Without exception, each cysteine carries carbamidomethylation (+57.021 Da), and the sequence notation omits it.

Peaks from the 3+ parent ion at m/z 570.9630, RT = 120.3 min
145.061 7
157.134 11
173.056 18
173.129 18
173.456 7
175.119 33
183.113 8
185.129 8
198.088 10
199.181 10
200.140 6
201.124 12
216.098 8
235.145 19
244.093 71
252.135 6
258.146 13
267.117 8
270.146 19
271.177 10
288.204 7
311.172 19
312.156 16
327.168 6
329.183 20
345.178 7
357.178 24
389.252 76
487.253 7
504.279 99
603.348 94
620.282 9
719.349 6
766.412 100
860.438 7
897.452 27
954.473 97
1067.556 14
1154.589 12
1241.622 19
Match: GDALISSLGMYVDTLR - 0.99
Modified residues: none
Theoretical neutral mass: 1709.8658 Da
Precursor mass error: +0.8 ppm
Matched intensity: 85%
Bond coverage: 14 of 15
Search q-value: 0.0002
Organism: Fusobacterium nucleatum
Identified fragments: y6 at 766.412, y4 at 504.279, y8 at 954.473, y5 at 603.348, y3 at 389.252, b3 at 244.093, y1 at 175.119, y7 at 897.452, b4 at 357.178, a4 at 329.183, y11 at 1241.622, internal-IS-CO at 173.129, b2 at 173.056, y9 at 1067.556, internal-SLG at 258.146, internal-IS at 201.124, y10 at 1154.589, internal-AL-CO at 157.134, y2-NH3 at 271.177, internal-IS-H2O at 183.113, internal-AL at 185.129, a3 at 216.098, y4-NH3 at 487.253, y2 at 288.204, internal-SSLG at 345.178, a2 at 145.061

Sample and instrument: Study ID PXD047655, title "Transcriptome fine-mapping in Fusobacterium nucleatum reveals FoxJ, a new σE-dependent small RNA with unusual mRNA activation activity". The material is from Fusobacterium nucleatum subsp. nucleatum ATCC 23726. Sample details: strain: ATCC 23726; material: cells; genome: NZ_CP028109.1. Protein cleavage by trypsin. Spectra were acquired by HCD fragmentation; the instrument was Orbitrap Fusion.